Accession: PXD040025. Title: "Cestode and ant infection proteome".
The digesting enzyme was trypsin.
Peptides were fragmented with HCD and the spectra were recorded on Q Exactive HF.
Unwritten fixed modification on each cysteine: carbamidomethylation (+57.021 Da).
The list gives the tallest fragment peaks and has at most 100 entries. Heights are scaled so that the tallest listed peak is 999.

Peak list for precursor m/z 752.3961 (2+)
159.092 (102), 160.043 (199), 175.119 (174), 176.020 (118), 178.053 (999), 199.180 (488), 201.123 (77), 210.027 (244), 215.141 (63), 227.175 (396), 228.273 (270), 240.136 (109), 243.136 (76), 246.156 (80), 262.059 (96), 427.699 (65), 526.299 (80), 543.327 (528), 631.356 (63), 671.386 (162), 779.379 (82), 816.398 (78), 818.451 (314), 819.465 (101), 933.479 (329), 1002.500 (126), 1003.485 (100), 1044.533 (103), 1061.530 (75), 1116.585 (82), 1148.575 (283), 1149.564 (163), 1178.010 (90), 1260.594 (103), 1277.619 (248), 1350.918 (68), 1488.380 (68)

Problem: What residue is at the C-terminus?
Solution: That is arginine (R).

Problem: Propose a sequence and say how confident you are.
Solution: LLESQDFQPSIAR [0.99]

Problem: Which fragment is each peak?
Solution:
y(1)	175.119
y(2)	246.156
y(5)	543.327
y(6)	671.386
y(7)	818.451
y(8)	933.479
y(9)	1061.530
y(10)	1148.575
y(11)	1277.619
b(2)	227.175
y(5)-NH3	526.299
y(11)-NH3	1260.594
a(2)	199.180
SI internal	201.123
LE-CO internal	215.141
LE internal	243.136

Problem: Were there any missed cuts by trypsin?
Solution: It has none.

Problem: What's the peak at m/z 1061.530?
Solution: The ion y(9) gives the peak at m/z 1061.530; it corresponds to the last 9 residues (QDFQPSIAR), charge 1+.

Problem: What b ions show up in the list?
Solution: b2.